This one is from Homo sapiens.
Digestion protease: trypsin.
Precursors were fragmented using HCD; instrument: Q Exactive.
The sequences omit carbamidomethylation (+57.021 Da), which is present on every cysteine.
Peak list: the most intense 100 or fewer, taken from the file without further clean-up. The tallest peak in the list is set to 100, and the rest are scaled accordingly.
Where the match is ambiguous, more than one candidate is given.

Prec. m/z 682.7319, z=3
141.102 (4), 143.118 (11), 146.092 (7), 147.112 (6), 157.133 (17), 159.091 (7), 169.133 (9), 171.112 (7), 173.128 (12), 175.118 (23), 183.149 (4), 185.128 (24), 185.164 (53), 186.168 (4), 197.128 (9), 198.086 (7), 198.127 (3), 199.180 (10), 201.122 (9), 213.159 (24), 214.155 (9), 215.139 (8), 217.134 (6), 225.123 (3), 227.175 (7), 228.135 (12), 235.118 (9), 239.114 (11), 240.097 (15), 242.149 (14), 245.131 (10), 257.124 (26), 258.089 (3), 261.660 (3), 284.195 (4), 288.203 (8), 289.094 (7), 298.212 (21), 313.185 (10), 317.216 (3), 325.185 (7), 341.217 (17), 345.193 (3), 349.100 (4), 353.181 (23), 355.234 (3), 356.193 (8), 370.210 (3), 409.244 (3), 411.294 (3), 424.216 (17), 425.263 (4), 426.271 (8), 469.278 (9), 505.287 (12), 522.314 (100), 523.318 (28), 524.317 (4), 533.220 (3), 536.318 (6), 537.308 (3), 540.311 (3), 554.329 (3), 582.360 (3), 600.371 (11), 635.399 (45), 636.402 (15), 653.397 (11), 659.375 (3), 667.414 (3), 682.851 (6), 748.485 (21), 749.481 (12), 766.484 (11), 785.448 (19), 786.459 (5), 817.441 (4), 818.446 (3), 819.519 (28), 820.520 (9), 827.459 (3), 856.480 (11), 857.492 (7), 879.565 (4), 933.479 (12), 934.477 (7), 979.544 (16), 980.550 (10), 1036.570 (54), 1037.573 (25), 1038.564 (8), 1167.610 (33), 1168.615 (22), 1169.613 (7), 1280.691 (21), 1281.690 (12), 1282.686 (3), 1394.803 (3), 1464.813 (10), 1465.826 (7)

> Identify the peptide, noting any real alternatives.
{"IVQQIAILMGCAILPHLR": "99%"}

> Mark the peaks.
int(IA-CO) 157.133
y1 175.118
int(IA) 185.128
a2 185.164
a2 isotope 186.168
int(IL-CO) 199.180
b2 213.159
int(QI-CO) 214.155
int(LM-CO) 217.134
int(IL) 227.175
int(VQ) 228.135
int(PH) 235.118
int(QI) 242.149
int(LM) 245.131
int(QQ) 257.124
y4 2+ 261.660
y2 288.203
int(GCA) 289.094
int(IAI) 298.212
int(QIA) 313.185
b3 341.217
int(MGC) 349.100
int(VQQ) 356.193
int(QQI) 370.210
int(IAIL) 411.294
y3 425.263
int(QIAI) 426.271
b4 469.278
y4-NH3 505.287
y4 522.314
y4 isotope 523.318
y4 2nd isotope 524.317
b5 582.360
y5 635.399
y5 isotope 636.402
b6 653.397
y6 748.485
b7 766.484
y7 819.519
y7 isotope 820.520
b8 879.565
y8 979.544
y8 isotope 980.550
y9 1036.570
y9 isotope 1037.573
y10 1167.610
y10 isotope 1168.615
y10 2nd isotope 1169.613
y11 1280.691
y11 isotope 1281.690
y11 2nd isotope 1282.686
y13 1464.813
y13 isotope 1465.826

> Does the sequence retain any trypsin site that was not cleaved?
None.

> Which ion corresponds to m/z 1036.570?
m/z 1036.570 = y9; the last 9 residues (GCAILPHLR), charge 1+.

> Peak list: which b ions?
b2, b3, b4, b5, b6, b7 and b8.